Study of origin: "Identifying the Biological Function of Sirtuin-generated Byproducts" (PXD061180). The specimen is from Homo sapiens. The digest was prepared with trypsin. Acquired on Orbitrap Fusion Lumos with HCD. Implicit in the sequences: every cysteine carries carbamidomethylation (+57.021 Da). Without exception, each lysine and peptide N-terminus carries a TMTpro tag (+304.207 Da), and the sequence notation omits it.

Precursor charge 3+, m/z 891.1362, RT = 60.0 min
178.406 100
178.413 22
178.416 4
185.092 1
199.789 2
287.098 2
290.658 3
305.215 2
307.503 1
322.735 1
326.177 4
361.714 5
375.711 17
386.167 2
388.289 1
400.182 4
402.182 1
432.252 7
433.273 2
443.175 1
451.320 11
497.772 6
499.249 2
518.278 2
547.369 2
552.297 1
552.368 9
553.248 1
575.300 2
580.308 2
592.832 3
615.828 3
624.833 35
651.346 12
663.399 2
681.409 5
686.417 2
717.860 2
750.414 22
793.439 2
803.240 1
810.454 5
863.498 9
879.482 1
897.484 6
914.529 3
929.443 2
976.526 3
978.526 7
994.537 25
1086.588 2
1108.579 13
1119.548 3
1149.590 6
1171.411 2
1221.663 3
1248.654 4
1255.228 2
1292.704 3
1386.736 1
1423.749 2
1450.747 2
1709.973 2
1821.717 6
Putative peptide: GAM[Oxidation]AVIDGNVMAINPSEETK
Confidence: secure
Elemental formula: C101[13C]14H193N25[15N]4O38S2; Calculated mass: 2670.3854 Da; Precursor mass error: +0.5 ppm; Share of listed intensity explained: 42%; Bonds covered: 17 of 19; From protein: Clustered mitochondria protein homolog (CLUH, O75153); Protein's organism: Homo sapiens; Neutral mass: 2670.387 Da
Peak annotations: 994.537 (y6) | 750.414 (b5) | 1108.579 (y7) | 651.346 (b4) | 451.320 (y1) | 863.498 (b6) | 552.368 (y2) | 978.526 (b7) | 497.772 (y6^2) | 1149.590 (b9) | 897.484 (y5) | 681.409 (y3) | 810.454 (y4) | 400.182 (int IDGN) | 1248.654 (b10) | 1221.663 (y8) | 976.526 (y6-H2O) | 1292.704 (y9) | 914.529 (b7-CH4SO) | 686.417 (b5-CH4SO) | 1450.747 (b12) | 287.098 (int DGN) | 580.308 (b3) | 386.167 (int DGNV) | 433.273 (b2) | 305.215 (whole tag) | 1423.749 (y10) | 663.399 (y3-H2O) | 1386.736 (b12-CH4SO) | 879.482 (y5-H2O) | 402.182 (int GNVM) | 443.175 (int PSEE)